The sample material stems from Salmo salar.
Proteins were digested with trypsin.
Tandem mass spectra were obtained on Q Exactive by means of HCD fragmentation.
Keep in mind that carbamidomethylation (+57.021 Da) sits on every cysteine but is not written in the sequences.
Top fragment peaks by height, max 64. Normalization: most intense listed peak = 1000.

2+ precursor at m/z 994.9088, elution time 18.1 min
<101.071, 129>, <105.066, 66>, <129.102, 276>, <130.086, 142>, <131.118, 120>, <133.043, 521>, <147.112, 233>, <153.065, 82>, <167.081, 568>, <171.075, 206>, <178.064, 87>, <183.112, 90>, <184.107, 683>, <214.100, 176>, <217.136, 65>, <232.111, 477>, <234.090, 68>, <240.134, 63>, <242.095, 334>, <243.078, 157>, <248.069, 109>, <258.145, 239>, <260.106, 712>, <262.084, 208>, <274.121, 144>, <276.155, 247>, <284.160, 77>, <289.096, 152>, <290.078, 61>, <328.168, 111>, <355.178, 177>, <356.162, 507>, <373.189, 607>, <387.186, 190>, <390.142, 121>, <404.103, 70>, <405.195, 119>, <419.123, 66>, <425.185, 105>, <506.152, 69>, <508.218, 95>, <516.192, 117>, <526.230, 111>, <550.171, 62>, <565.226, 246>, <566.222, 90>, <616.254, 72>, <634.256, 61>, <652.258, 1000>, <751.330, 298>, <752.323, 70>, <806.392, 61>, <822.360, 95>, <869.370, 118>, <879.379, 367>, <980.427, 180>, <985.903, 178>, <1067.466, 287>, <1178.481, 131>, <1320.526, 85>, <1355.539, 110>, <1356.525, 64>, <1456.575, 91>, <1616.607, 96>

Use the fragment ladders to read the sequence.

From precursor m/z 994.9088 and charge 2+, the neutral mass comes to 1987.803 Da.

y ladder (C-terminus first), start = water + proton (19.018):
y1 147.112: +128.094 = K
y2 276.155: +129.043 = E
y3 405.195: +129.040 = E
y4 565.226: +160.031 = C(+57.02)
y5 652.258: +87.032 = S
y6 751.330: +99.072 = V
y7 822.360: +71.030 = A
y8 879.379: +57.019 = G
y9 980.427: +101.048 = T
y10 1067.466: +87.039 = S
y12 1355.539: +288.073 = perhaps C(+57.02) + Q (order unknown)
y13 1456.575: +101.036 = T
y14 1616.607: +160.032 = C(+57.02)
Final y -> MH+: 372.20 = residues left unassigned

b ladder as read from the N-terminus, with a proton (1.007) as the base:
b2 260.106: +259.099 = perhaps C(+57.02) + V, or M + Q (order unknown)
b3 373.189: +113.083 = L/I

These steps get as far as {259.099}LCT{288.073}STGAVSCEEK, leaving the gaps open. Mass does not tell L from I, so L stands for either.

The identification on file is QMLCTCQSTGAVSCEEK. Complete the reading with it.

QM accounts for the 259.099 gap (calc. 259.099).
C(cam)Q accounts for the 288.073 gap (calc. 288.089).
Calculated mass 1987.811 Da; observed 1987.803 Da.

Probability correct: 99%
Assignments:
147.112,y1
276.155,y2
405.195,y3
565.226,y4
652.258,y5
751.330,y6
822.360,y7
879.379,y8
980.427,y9
1067.466,y10
1355.539,y12
1456.575,y13
1616.607,y14
260.106,b2
373.189,b3
129.102,y1-H2O
130.086,y1-NH3
258.145,y2-H2O
387.186,y3-H2O
634.256,y5-H2O
1178.481,y11-NH3
242.095,b2-H2O
243.078,b2-NH3
355.178,b3-H2O
356.162,b3-NH3
516.192,b4-NH3
616.254,b5-H2O
1320.526,b12-NH3
101.071,a1
232.111,a2
985.903,precursor-H2O++
234.090,internal CT-CO
248.069,internal SC
262.084,internal CT
274.121,internal LC
289.096,internal CQ
290.078,internal CE
390.142,internal TCQ
419.123,internal CEE
506.152,internal SCEE
550.171,internal CTCQ
133.043,Imm-C(cam)